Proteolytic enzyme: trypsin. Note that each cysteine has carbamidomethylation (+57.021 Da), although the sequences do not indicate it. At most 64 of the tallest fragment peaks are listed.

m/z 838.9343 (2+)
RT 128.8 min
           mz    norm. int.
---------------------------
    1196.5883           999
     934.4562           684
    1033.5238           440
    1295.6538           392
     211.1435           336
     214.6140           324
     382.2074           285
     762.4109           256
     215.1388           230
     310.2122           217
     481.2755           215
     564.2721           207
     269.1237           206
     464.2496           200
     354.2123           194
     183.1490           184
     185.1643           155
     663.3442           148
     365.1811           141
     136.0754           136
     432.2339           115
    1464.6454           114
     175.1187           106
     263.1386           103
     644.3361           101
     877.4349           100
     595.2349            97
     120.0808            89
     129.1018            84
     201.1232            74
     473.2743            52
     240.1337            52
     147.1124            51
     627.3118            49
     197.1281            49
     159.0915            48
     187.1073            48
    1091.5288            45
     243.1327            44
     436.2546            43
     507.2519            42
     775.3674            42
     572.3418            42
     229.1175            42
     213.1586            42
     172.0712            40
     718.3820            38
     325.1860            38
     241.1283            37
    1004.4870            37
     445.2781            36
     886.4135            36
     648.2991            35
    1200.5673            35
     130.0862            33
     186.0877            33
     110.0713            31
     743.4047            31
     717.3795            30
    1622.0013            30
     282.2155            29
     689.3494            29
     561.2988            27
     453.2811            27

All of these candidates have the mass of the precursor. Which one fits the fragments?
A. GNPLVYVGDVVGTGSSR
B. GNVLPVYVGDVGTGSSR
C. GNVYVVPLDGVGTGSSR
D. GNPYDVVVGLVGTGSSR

Candidate A: GNPLVYVGDVVGTGSSR. Ion types: b and y; matched: 16 for A, 9 for B, 5 for C and 6 for D.

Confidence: 0.98
Interpreted peaks: 136.0754 (Y immonium); 172.0712 (b2); 175.1187 (y1); 183.1490 (int PL-CO); 185.1643 (int LV-CO); 211.1435 (int PL); 213.1586 (int LV); 241.1283 (a3); 263.1386 (int VY); 269.1237 (b3); 310.2122 (int PLV); 325.1860 (int NPL); 354.2123 (a4); 365.1811 (b4-NH3); 382.2074 (b4); 453.2811 (a5); 464.2496 (b5-NH3); 473.2743 (int PLVY); 481.2755 (b5); 507.2519 (y5); 564.2721 (y6); 572.3418 (int PLVYV); 627.3118 (b6-NH3); 644.3361 (b6); 663.3442 (y7); 743.4047 (b7); 762.4109 (y8); 877.4349 (y9); 934.4562 (y10); 1033.5238 (y11); 1196.5883 (y12); 1295.6538 (y13)